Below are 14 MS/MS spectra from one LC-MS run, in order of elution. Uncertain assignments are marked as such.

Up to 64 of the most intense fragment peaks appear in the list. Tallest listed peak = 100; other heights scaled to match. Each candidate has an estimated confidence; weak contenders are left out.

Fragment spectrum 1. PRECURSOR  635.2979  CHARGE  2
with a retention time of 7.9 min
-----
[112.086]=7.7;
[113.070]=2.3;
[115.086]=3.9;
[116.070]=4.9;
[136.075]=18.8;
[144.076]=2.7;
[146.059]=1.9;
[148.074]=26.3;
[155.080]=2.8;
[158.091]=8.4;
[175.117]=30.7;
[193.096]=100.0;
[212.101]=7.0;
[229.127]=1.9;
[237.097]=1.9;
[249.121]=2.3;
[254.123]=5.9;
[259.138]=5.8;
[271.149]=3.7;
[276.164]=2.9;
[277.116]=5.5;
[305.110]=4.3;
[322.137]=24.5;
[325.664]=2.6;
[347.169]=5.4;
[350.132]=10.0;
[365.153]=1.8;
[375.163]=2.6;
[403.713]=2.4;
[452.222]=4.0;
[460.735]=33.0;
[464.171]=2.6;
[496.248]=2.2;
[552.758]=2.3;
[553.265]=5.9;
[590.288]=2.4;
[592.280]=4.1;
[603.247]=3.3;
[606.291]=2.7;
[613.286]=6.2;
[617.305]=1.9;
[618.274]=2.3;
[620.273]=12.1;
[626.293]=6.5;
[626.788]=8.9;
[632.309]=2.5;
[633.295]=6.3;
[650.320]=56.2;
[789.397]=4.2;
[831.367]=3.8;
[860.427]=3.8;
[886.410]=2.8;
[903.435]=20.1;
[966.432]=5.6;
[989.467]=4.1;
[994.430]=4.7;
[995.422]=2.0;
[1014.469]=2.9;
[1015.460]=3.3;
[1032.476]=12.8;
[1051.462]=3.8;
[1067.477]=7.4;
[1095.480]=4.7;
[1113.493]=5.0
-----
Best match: [+57.0215]-YENRPGGYTR
ID confidence: moderate
Other candidates: none
Annotated peaks: {"imm(R-17)": 112.086, "imm(Y)": 136.075, "PG internal": 155.080, "y(1)-17": 158.091, "y(1)": 175.117, "a(1)": 193.096, "PGG internal": 212.101, "y(2)-17": 259.138, "NR internal": 271.149, "y(2)": 276.164, "a(2)": 322.137, "y(6)^2": 325.664, "b(2)": 350.132, "PGGY internal": 375.163, "y(7)^2": 403.713, "y(8)-17^2": 452.222, "y(8)^2": 460.735, "b(3)": 464.171, "y(4)": 496.248, "y(5)": 553.265, "a(4)": 592.280, "b(4)-17": 603.247, "b(4)": 620.273, "prec-18^2": 626.293, "prec-17^2": 626.788, "y(6)-18": 632.309, "y(6)-17": 633.295, "y(6)": 650.320, "y(7)-17": 789.397, "b(7)": 831.367, "y(8)-17": 903.435, "a(8)": 966.432, "b(8)": 994.430, "y(9)-17": 1032.476, "a(9)": 1067.477, "b(9)": 1095.480}

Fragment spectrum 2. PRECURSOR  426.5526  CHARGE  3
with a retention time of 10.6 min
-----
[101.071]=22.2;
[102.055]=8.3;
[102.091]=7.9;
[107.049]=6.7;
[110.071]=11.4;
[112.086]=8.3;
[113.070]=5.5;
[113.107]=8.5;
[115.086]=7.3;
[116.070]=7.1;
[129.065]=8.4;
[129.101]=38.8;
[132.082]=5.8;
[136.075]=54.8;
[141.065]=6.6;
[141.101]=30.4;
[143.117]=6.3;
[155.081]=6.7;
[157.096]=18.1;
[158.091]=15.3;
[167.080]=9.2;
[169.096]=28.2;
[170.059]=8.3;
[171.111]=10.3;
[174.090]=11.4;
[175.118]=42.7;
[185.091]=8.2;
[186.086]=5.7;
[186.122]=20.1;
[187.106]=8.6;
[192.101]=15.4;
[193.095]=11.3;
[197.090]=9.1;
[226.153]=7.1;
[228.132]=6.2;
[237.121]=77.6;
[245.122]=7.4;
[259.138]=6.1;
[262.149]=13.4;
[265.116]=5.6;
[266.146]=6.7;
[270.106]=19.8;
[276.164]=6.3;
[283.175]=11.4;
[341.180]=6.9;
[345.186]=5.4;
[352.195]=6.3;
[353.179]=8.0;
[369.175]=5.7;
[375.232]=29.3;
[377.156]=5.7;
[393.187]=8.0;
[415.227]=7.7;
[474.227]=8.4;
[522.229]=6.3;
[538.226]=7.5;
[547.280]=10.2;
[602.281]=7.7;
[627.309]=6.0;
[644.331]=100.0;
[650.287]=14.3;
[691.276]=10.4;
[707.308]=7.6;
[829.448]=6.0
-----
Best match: TYSPK[+57.0215]PGDVTR
ID confidence: strong
Other candidates: none
Chemical formula: C55H88N16O19 | Calculated mass: 1276.6412 Da | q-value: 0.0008 | From protein: Large ribosomal subunit protein uL13 (rplM, Q53874) | Species: Streptomyces coelicolor
Annotated peaks: {"imm(R-17)": 112.086, "imm(Y)": 136.075, "PG internal": 155.081, "SP-28 internal": 157.096, "y(1)-17": 158.091, "SP-18 internal": 167.080, "y(1)": 175.118, "SP internal": 185.091, "a(2)": 237.121, "y(2)-17": 259.138, "b(2)": 265.116, "PGD internal": 270.106, "y(2)": 276.164, "PK[+57.0215] internal": 283.175, "PGDV internal": 369.175, "y(3)": 375.232, "y(7)^2": 415.227, "y(5)": 547.280, "y(6)-17": 627.309, "y(6)": 644.331, "y(7)": 829.448}

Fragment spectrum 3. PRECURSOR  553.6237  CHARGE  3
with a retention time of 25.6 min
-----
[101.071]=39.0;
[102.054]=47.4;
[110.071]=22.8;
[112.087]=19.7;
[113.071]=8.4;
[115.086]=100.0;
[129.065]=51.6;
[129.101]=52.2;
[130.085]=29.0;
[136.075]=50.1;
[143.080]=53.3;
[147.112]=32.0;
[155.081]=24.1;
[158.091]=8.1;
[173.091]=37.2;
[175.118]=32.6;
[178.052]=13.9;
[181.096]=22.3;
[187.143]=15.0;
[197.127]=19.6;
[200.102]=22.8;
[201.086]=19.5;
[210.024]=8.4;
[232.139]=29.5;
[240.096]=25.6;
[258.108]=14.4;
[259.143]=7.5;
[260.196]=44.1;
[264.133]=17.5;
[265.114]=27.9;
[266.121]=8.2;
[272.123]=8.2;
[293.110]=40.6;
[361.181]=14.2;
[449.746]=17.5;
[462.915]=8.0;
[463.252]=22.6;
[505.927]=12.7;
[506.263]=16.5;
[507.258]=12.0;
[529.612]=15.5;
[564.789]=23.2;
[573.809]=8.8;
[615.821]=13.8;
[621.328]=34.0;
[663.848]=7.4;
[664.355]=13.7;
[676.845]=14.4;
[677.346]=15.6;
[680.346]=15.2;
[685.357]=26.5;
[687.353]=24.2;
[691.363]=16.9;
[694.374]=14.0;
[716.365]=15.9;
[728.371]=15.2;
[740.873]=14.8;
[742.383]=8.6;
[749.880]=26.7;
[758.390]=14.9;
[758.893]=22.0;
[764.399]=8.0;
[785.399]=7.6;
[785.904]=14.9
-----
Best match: AAEQLTERLEREGR at M+1
ID confidence: moderate
Other candidates: none
Annotated peaks: {"imm(Q)": 101.071, "imm(E)": 102.054, "imm(R-17)": 112.087, "a(2)": 115.086, "b(2)": 143.080, "y(1)-17": 158.091, "y(1)": 175.118, "y(3)^2": 181.096, "y(2)": 232.139, "y(4)^2": 259.143, "b(3)": 272.123, "y(3)": 361.181, "y(7)-17^2": 449.746, "y(11)^3": 462.915, "y(11)^3 M+1": 463.252, "y(12)^3": 505.927, "y(12)^3 M+1": 506.263, "y(13)^3": 529.612, "y(9)-17^2": 564.789, "y(10)-17^2": 621.328, "y(11)-17^2": 685.357, "b(13)^2": 742.383, "y(12)-17^2": 749.880, "y(12)^2": 758.390, "y(12)^2 M+1": 758.893, "y(13)-17^2": 785.399, "y(13)-17^2 M+1": 785.904}

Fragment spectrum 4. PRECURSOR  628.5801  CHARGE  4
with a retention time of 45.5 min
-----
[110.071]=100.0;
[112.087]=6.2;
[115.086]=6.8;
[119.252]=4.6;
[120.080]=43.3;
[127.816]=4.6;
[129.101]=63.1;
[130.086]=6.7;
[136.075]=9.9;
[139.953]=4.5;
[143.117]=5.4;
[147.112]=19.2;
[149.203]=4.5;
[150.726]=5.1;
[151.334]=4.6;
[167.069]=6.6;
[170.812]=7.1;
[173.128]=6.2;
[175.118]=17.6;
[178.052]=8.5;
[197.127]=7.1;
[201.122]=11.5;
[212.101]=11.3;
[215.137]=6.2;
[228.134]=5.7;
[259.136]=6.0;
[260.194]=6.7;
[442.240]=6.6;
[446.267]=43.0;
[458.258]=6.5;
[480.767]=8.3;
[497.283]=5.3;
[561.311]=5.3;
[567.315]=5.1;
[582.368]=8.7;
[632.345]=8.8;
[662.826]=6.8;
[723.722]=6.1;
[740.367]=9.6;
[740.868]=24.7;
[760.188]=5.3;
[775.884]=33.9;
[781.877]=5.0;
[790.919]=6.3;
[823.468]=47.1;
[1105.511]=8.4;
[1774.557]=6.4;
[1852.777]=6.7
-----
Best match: LSGRPVVNHAGVFC[+57.0215]ADRLDIGTR at M+1
ID confidence: strong
Other candidates: none
Chemical formula: C107H176N36O32S | Calculated mass: 2509.2972 Da | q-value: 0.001 | From protein: Ribosomal RNA large subunit methyltransferase G (rlmG, Q9K3L9) | Species: Streptomyces coelicolor
Annotated peaks: {"imm(H)": 110.071, "imm(R-17)": 112.087, "imm(F)": 120.080, "a(2)": 173.128, "y(1)": 175.118, "PV internal": 197.127, "b(2)": 201.122, "AGV internal": 228.134, "y(2)-17": 259.136, "y(4)": 446.267, "b(9)^2": 480.767, "y(13)^2": 740.367, "y(13)^2 M+1": 740.868, "y(14)^2": 775.884, "b(8)": 823.468}

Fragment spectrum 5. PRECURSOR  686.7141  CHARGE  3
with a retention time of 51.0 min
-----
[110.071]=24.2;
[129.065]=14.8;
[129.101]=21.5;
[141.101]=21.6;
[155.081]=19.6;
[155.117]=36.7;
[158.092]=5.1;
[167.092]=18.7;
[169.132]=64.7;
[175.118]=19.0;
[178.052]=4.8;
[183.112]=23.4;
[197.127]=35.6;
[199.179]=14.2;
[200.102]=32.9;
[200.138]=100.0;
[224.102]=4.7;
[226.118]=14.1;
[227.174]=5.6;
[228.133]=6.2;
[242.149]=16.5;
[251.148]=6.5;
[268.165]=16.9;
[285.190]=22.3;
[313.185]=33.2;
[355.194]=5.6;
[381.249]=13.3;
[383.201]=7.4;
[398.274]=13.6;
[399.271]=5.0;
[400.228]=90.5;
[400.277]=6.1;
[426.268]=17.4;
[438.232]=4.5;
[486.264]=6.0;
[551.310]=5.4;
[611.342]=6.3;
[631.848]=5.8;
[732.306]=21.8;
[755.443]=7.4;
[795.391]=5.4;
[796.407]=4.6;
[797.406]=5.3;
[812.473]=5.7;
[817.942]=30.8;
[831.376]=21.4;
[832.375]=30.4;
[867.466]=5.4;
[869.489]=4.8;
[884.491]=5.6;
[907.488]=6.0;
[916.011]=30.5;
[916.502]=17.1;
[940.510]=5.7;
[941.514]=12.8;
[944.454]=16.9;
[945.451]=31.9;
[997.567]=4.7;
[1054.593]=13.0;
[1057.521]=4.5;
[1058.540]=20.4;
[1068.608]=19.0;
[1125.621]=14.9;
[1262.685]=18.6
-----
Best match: NIPVGTTIH[+57.0215]AIELRPGGGAK
ID confidence: very weak
Other candidates: none
Annotated peaks: {"imm(H)": 110.071, "y(1)-18": 129.101, "a(2)": 200.138, "b(2)": 228.133, "PVGT internal": 355.194, "y(6)": 486.264, "y(12)^2": 631.848, "y(8)": 755.443, "y(16)^2": 817.942, "y(9)-17": 867.466, "y(9)": 884.491, "y(18)-17^2": 907.488, "y(18)^2": 916.011, "y(10)": 997.567, "y(11)": 1068.608, "y(12)": 1262.685}

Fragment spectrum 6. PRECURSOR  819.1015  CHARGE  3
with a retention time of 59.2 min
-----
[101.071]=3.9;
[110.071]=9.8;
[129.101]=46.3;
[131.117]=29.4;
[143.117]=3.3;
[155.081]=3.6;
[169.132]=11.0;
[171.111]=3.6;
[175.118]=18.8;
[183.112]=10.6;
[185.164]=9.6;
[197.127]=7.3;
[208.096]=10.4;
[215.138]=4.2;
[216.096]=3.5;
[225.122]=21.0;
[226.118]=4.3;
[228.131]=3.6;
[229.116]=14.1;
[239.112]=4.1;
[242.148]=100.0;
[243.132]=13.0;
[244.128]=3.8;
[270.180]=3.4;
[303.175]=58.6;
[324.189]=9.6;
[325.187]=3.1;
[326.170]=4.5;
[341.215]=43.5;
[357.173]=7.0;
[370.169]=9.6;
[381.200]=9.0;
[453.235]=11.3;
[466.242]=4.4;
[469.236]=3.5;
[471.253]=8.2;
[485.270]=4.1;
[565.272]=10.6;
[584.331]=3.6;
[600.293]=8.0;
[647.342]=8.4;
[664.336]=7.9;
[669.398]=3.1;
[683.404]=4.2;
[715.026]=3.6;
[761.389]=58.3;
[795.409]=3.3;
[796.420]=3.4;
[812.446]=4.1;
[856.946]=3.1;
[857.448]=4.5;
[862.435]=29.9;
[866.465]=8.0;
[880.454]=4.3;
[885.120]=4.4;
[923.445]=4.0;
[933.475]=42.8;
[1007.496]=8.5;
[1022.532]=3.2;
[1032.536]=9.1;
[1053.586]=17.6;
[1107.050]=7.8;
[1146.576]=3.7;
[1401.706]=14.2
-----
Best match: LQVIGADKVEPGTNVATPVFDGAR at M+1
ID confidence: very strong
Other candidates: none
Chemical formula: C108H176N30O35 | Calculated mass: 2453.2914 Da | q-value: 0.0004 | From protein: DNA-directed RNA polymerase subunit beta (rpoB, Q9L0L0) | Species: Streptomyces coelicolor
Annotated peaks: {"imm(Q)": 101.071, "IG-28 internal": 143.117, "PG internal": 155.081, "PV-28 internal": 169.132, "IG internal": 171.111, "y(1)": 175.118, "PV internal": 197.127, "TN internal": 216.096, "b(2)-17": 225.122, "QV internal": 228.131, "VE internal": 229.116, "b(2)": 242.148, "DK internal": 244.128, "VIG internal": 270.180, "y(3)": 303.175, "b(3)-17": 324.189, "VEP internal": 326.170, "b(3)": 341.215, "IGAD internal": 357.173, "PGTN internal": 370.169, "y(7)^2": 381.200, "PGTNV internal": 469.236, "y(5)": 565.272, "y(6)": 664.336, "y(7)": 761.389, "y(8)": 862.435, "y(9)": 933.475, "y(10)": 1032.536, "b(10)": 1053.586, "y(11)": 1146.576, "y(14)": 1401.706}

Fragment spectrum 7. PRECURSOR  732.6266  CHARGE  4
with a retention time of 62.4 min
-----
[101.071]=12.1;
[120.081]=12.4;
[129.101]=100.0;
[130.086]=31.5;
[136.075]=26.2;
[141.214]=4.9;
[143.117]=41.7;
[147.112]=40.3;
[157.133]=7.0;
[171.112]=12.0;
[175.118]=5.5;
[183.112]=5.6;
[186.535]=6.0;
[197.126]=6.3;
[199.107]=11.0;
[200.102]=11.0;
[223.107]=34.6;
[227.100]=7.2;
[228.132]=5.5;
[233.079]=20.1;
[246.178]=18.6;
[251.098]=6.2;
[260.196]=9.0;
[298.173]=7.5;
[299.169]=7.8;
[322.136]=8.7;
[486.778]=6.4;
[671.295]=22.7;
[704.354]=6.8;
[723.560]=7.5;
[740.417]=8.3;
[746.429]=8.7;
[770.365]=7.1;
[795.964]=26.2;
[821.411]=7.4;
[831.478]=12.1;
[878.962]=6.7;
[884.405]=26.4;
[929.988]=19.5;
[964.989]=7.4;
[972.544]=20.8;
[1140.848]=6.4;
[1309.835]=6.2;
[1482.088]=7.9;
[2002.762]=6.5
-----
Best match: KPGDGDTVNLATYDNRPELPEVAQVVK at M+2
ID confidence: strong
Other candidates: none
Chemical formula: C127H205N35O44 | Calculated mass: 2924.4880 Da | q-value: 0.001 | From protein: Solute-binding lipoprotein (SCO6644, O86690) | Species: Streptomyces coelicolor
Annotated peaks: {"imm(Q)": 101.071, "y(1)-18": 129.101, "y(1)-17": 130.086, "imm(Y)": 136.075, "y(1)": 147.112, "y(2)": 246.178, "NLA internal": 299.169, "b(7)": 671.295, "b(8)": 770.365, "y(15)^2": 878.962, "b(9)": 884.405, "y(17)^2": 964.989}

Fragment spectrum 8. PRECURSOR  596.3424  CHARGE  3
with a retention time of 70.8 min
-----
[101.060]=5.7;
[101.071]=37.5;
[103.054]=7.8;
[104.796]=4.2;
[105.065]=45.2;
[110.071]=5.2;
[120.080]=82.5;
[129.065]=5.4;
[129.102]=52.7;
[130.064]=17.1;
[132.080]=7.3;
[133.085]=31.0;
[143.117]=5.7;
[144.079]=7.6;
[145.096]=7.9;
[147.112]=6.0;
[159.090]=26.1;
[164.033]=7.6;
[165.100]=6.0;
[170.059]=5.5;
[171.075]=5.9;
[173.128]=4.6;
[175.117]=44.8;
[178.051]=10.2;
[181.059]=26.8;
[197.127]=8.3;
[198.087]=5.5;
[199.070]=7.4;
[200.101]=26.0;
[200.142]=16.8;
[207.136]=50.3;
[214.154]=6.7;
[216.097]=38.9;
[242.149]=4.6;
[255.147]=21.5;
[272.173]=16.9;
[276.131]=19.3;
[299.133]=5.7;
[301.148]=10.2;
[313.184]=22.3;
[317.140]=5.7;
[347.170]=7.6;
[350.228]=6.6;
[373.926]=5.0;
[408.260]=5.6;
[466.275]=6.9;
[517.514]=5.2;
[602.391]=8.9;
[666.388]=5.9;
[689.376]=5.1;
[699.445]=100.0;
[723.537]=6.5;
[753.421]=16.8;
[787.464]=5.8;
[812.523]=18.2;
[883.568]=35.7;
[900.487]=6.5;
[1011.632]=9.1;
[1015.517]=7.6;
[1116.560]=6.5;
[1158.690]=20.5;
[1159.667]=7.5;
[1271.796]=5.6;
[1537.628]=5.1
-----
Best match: SQTAQLFQALPSKLVR
ID confidence: very strong
Other candidates: none
Chemical formula: C80H135N23O23 | Calculated mass: 1786.0101 Da | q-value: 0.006 | From protein: Large ribosomal subunit protein uL10 (rplJ, P41103) | Species: Streptomyces coelicolor
Annotated peaks: {"imm(Q)": 101.071, "imm(F)": 120.080, "y(1)": 175.117, "b(2)-18": 198.087, "b(2)-17": 199.070, "b(2)": 216.097, "b(3)-18": 299.133, "QTA internal": 301.148, "AQL internal": 313.184, "b(3)": 317.140, "FQA internal": 347.170, "y(6)^2": 350.228, "y(5)": 602.391, "y(6)": 699.445, "y(7)": 812.523, "y(8)": 883.568, "y(9)": 1011.632, "y(10)": 1158.690, "y(11)": 1271.796}

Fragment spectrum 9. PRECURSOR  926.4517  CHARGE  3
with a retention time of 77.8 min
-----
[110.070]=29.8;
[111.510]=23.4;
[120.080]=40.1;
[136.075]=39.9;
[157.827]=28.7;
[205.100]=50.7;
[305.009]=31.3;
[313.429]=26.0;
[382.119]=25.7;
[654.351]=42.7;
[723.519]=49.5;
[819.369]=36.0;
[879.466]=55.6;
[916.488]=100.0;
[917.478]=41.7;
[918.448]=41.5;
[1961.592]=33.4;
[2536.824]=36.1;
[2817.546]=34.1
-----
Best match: TARPDLPQMLTMPGYSVVPEETDTK at M+1
ID confidence: weak
Other candidates: none
Annotated peaks: {"imm(Y)": 136.075, "b(6)": 654.351, "y(7)": 819.369, "b(8)": 879.466, "y(8)": 918.448}

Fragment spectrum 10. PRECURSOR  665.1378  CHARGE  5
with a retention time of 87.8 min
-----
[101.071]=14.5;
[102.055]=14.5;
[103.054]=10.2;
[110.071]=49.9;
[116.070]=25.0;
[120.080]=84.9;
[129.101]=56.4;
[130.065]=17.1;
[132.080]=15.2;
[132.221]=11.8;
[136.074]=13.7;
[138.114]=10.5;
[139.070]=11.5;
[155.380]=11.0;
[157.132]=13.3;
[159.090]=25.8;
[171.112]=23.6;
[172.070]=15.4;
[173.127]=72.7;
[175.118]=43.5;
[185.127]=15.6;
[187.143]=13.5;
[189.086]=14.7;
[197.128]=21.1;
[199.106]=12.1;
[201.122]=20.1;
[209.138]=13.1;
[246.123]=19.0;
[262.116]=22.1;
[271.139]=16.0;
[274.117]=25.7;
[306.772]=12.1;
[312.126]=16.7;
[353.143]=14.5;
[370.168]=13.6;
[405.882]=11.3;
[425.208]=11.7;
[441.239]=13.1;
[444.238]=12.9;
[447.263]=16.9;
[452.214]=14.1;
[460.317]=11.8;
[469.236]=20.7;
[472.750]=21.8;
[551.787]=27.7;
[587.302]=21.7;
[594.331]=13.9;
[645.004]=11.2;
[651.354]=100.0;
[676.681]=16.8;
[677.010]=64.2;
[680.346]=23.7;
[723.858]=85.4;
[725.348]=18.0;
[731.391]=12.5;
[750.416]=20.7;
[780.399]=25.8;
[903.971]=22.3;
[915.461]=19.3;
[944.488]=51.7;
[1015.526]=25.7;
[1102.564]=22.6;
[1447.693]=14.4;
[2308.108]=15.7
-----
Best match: STFNNTIVSITDPTGNVISWASAGHVGFKGSR at M+1
ID confidence: strong
Other candidates: none
Chemical formula: C146H226N42O47 | Calculated mass: 3319.6586 Da | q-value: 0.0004 | From protein: Small ribosomal subunit protein uS11 (rpsK, P72403) | Species: Streptomyces coelicolor
Annotated peaks: {"imm(H)": 110.071, "imm(F)": 120.080, "imm(W)": 159.090, "PT-28 internal": 171.112, "GN internal": 172.070, "SI-28 internal": 173.127, "y(1)": 175.118, "b(2)": 189.086, "PT internal": 199.106, "SI internal": 201.122, "SW-28 internal": 246.123, "FN internal": 262.116, "GNV internal": 271.139, "SW internal": 274.117, "PTGN internal": 370.168, "y(8)^2": 444.238, "y(4)": 447.263, "PTGNV internal": 469.236, "y(9)^2": 472.750, "y(11)^2": 551.787, "y(12)^2": 587.302, "y(5)": 594.331, "y(6)": 651.354, "y(20)^3": 676.681, "y(20)^3 M+1": 677.010, "y(13)^2": 680.346, "y(14)^2": 723.858, "y(7)": 750.416, "y(15)^2": 780.399, "y(18)^2": 915.461, "y(9)": 944.488, "y(10)": 1015.526, "y(11)": 1102.564}

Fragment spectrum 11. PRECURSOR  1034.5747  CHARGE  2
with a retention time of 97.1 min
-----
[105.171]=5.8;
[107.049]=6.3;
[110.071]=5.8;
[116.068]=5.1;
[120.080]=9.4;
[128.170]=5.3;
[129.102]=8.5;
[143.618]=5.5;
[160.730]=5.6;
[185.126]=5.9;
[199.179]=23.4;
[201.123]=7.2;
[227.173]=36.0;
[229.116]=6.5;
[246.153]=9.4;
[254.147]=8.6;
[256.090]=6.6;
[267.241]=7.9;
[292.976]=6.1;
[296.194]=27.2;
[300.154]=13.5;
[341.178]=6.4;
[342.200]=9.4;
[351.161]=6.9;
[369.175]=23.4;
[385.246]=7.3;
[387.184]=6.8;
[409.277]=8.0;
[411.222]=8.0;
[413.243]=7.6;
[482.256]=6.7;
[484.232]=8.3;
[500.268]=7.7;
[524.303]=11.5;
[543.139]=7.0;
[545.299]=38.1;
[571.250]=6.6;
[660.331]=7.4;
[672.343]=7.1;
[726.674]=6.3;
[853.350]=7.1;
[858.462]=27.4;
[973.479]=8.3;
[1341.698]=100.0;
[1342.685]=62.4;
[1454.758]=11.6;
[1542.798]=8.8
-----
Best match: LLLDASLPTGLDVVDAVEAR at M+1
ID confidence: strong
Other candidates: none
Chemical formula: C91H155N23O31 | Calculated mass: 2066.1259 Da | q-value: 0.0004 | From protein: DUF2344 domain-containing protein (SCO2600, Q9L1H7) | Species: Streptomyces coelicolor
Annotated peaks: {"a(2)": 199.179, "SL internal": 201.123, "b(2)": 227.173, "LD internal": 229.116, "y(2)": 246.153, "LDA internal": 300.154, "LLD internal": 342.200, "LDAS internal": 387.184, "PTGLD internal": 484.232, "y(5)": 545.299, "y(6)": 660.331, "y(8)": 858.462, "y(9)": 973.479, "y(13)": 1341.698, "y(14)": 1454.758}

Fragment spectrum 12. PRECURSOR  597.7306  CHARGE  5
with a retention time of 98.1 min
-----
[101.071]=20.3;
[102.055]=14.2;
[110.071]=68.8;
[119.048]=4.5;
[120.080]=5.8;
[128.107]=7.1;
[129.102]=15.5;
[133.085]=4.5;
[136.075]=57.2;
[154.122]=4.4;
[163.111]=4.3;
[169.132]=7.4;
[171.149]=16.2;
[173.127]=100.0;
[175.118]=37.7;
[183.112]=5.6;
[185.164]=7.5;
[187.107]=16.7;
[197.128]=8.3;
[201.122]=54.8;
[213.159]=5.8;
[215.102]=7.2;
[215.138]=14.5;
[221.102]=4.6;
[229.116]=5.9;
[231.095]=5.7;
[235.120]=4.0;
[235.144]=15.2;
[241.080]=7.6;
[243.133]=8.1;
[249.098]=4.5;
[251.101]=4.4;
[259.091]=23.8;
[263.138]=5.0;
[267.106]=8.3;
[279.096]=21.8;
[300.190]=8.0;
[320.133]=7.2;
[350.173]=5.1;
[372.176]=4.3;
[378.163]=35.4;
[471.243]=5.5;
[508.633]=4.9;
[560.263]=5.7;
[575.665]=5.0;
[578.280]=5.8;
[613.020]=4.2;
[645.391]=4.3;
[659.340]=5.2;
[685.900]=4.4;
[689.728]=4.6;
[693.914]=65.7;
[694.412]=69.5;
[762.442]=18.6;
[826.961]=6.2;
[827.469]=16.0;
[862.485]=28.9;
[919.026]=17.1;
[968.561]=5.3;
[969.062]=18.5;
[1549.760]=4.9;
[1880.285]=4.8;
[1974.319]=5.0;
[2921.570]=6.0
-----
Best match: TVVYDVLEEVIAEHPVLLNRAPTLHR at M+1
ID confidence: strong
Other candidates: none
Chemical formula: C135H219N37O39 | Calculated mass: 2982.6291 Da | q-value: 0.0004 | From protein: DNA-directed RNA polymerase subunit beta' (rpoC, Q8CJT1) | Species: Streptomyces coelicolor
Annotated peaks: {"imm(E)": 102.055, "imm(H)": 110.071, "imm(Y)": 136.075, "PV-28 internal": 169.132, "a(2)": 173.127, "y(1)": 175.118, "b(2)-18": 183.112, "VL-28 internal": 185.164, "DV-28 internal": 187.107, "PV internal": 197.128, "b(2)": 201.122, "VL internal": 213.159, "DV internal": 215.102, "TL internal": 215.138, "EV internal": 229.116, "EE-28 internal": 231.095, "HP internal": 235.120, "VY-28 internal": 235.144, "EE-18 internal": 241.080, "LE internal": 243.133, "EH-18 internal": 249.098, "YD-28 internal": 251.101, "EE internal": 259.091, "VY internal": 263.138, "EH internal": 267.106, "YD internal": 279.096, "b(3)": 300.190, "LEE internal": 372.176, "VYD internal": 378.163, "VLEE internal": 471.243, "y(13)^3": 508.633, "b(5)-18": 560.263, "b(5)": 578.280, "y(16)^3": 613.020, "y(11)^2": 645.391, "b(6)-18": 659.340, "y(12)^2": 693.914, "y(12)^2 M+1": 694.412, "y(13)^2": 762.442, "y(14)^2": 826.961, "y(14)^2 M+1": 827.469, "y(15)^2": 862.485, "y(16)^2": 919.026, "y(17)^2": 968.561, "y(17)^2 M+1": 969.062}

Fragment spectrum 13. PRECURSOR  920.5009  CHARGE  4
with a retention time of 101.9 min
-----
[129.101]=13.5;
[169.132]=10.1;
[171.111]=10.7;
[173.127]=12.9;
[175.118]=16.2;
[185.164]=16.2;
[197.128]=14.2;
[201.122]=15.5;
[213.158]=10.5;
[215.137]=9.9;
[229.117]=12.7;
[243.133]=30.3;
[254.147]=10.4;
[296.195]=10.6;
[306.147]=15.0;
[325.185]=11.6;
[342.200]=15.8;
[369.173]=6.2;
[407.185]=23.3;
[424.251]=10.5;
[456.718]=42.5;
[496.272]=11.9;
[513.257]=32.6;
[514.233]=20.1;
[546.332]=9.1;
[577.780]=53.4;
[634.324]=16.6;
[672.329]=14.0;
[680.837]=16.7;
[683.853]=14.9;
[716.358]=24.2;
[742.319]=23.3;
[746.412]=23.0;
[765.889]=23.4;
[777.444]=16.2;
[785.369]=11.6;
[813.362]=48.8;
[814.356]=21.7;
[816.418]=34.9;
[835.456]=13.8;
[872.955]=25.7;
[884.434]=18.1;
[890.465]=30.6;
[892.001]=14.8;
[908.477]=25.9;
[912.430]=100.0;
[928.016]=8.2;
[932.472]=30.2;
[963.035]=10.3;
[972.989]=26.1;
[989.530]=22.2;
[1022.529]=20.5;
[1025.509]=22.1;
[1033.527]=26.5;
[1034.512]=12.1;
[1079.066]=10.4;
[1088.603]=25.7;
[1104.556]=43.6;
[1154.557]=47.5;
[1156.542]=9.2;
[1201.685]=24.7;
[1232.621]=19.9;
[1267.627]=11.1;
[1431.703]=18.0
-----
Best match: AGITVVGLAADGEAELGDLAALDGPVVIVVGSEGKGLSR at M+3
ID confidence: weak
Other candidates: none
Annotated peaks: {"y(1)": 175.118, "b(4)-18": 325.185, "b(5)-18": 424.251, "y(7)": 746.412, "y(16)^2": 777.444, "y(8)-17": 816.418, "y(9)": 890.465, "y(10)": 989.530, "y(11)": 1088.603, "y(12)": 1201.685}

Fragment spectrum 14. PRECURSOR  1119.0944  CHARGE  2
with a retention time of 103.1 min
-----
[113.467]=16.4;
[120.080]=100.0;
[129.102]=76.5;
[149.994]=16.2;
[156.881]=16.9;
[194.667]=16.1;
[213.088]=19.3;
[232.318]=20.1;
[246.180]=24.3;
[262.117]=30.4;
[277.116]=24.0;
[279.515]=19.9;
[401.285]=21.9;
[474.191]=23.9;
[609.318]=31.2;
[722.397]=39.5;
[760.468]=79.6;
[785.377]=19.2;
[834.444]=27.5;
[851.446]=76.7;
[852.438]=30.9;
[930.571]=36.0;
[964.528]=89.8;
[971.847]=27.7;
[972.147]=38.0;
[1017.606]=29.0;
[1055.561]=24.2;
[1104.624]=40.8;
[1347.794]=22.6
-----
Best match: NFETVVEALESSGIPYVLLR at M+1
ID confidence: strong
Other candidates: none
Chemical formula: C102H162N24O32 | Calculated mass: 2235.1787 Da | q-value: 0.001 | From protein: Exopolysaccharide phosphotransferase SCO2592 (SCO2592, Q9L1I4) | Species: Streptomyces coelicolor
Annotated peaks: {"imm(F)": 120.080, "b(2)": 262.117, "y(3)": 401.285, "b(4)-18": 474.191, "y(6)": 760.468, "y(8)": 930.571, "y(9)": 1017.606}

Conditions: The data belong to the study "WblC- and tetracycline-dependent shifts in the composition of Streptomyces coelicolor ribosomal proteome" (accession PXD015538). Species: Streptomyces coelicolor A3(2). The sample: strain: A3(2); material: 70S ribosome fraction; genotype: wild type; treatment: untreated. Enzyme used for proteolysis: trypsin. MS/MS on Q Exactive, fragmentation by HCD.